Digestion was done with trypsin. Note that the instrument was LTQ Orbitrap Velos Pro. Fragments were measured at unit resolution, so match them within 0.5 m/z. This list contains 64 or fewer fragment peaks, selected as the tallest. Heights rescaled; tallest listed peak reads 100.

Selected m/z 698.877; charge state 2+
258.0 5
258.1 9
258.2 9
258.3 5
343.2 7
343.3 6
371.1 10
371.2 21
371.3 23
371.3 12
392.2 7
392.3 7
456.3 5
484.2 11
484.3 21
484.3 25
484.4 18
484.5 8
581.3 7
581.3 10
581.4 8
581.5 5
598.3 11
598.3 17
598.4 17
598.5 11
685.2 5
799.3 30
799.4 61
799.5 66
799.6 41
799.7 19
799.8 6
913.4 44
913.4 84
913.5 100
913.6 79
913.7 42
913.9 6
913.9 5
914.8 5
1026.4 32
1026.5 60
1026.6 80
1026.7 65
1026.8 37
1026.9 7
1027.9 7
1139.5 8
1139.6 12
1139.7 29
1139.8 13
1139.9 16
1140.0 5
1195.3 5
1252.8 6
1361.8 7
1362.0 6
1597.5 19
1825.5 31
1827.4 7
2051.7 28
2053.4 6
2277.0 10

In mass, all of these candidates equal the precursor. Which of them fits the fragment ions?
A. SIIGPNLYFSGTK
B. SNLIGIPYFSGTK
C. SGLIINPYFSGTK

C fits best. For the b and y ions, the match counts are 4 for A, 5 for B and 10 for C.

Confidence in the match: 0.99
Fragment annotation: 258.1 is b3; 343.3 is a4; 371.3 is b4; 392.2 is y4; 456.3 is a5; 484.3 is b5; 581.3 is b6-NH3; 598.3 is b6; 799.5 is y7; 913.5 is y8; 1026.6 is y9; 1139.7 is y10; 1252.8 is y11